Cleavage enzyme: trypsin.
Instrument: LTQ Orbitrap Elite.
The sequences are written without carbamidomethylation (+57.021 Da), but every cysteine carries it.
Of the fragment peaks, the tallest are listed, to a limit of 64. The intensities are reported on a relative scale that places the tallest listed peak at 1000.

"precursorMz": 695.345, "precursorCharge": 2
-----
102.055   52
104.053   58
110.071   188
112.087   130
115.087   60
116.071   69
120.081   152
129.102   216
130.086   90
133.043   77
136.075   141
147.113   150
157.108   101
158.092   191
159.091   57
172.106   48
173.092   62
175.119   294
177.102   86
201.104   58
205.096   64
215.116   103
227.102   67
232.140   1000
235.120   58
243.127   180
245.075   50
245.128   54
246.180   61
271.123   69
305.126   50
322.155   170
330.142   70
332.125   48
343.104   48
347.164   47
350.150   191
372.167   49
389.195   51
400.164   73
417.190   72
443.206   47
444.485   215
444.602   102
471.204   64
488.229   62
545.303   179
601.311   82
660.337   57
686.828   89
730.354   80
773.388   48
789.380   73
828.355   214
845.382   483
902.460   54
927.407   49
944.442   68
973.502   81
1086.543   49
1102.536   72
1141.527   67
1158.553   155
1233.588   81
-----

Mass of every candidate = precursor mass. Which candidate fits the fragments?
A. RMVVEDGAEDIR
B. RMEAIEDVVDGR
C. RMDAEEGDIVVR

Best fit: B
The number of matched b and y ions is 5 for A, 17 for B and 3 for C.

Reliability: very strong, 99%
Annotated peaks:
- 175.119: y1
- 232.140: y2
- 347.164: y3
- 545.303: y5
- 660.337: y6
- 789.380: y7
- 902.460: y8
- 973.502: y9
- 1102.536: y10
- 1233.588: y11
- 417.190: b3
- 488.229: b4
- 601.311: b5
- 730.354: b6
- 845.382: b7
- 944.442: b8
- 1158.553: b10
- 157.108: y1-H2O
- 158.092: y1-NH3
- 215.116: y2-NH3
- 330.142: y3-NH3
- 322.155: y6-NH3++
- 271.123: b2-NH3
- 400.164: b3-NH3
- 471.204: b4-NH3
- 828.355: b7-NH3
- 1141.527: b10-NH3
- 389.195: a3
- 686.828: p-NH3++
- 245.075: int(ED)
- 332.125: int(MEA)
- 102.055: imm(E)
- 104.053: imm(M)
- 112.087: imm(R-NH3)